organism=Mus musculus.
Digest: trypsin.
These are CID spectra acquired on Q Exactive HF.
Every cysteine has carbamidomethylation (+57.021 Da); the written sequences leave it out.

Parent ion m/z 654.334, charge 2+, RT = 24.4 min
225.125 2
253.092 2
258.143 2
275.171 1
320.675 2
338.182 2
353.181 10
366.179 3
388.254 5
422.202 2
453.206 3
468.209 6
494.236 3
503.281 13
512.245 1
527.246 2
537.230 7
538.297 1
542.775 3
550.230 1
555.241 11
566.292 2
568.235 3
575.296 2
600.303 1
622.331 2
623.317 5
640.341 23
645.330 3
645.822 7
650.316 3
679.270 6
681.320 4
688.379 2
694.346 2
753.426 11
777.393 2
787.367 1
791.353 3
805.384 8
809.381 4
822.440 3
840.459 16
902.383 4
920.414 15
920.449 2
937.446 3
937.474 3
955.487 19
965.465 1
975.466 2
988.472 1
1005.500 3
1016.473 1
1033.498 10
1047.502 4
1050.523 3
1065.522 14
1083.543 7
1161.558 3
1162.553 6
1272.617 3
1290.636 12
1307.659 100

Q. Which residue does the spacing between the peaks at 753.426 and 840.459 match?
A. A gap of 87.033 fits serine (S), residue mass 87.032.

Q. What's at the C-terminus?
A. K = lysine.

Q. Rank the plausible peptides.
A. {"(-17.03)-QLQDSLHDLQK": "high, 99%"}

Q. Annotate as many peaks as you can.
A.
| m/z | ion |
|---|---|
| 225.125 | b2 |
| 253.092 | int HD |
| 258.143 | y2-NH3 |
| 275.171 | y2 |
| 320.675 | y5(2+) |
| 338.182 | int SLH |
| 353.181 | b3 |
| 366.179 | int LHD |
| 388.254 | y3 |
| 468.209 | b4 |
| 494.236 | int HDLQ |
| 503.281 | y4 |
| 527.246 | a5 |
| 537.230 | b5-H2O |
| 555.241 | b5 |
| 622.331 | y5-H2O |
| 623.317 | y5-NH3 |
| 640.341 | y5 |
| 645.330 | prec-H2O(2+) |
| 645.822 | prec-NH3(2+) |
| 650.316 | b6-H2O |
| 753.426 | y6 |
| 777.393 | a7 |
| 787.367 | b7-H2O |
| 805.384 | b7 |
| 822.440 | y7-H2O |
| 840.459 | y7 |
| 920.414 | b8 |
| 937.474 | y8-H2O |
| 955.487 | y8 |
| 1005.500 | a9 |
| 1016.473 | b9-NH3 |
| 1033.498 | b9 |
| 1065.522 | y9-H2O |
| 1083.543 | y9 |
| 1161.558 | b10 |
| 1307.659 | prec |

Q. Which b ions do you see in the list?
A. b2, b3, b4, b5, b7, b8, b9 and b10.

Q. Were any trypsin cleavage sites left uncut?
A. No missed cleavages.

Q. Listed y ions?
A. y2, y3, y4, y5, y6, y7, y8 and y9.

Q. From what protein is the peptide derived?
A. Ankycorbin (Rai14, Q9EP71), residues 434 to 444.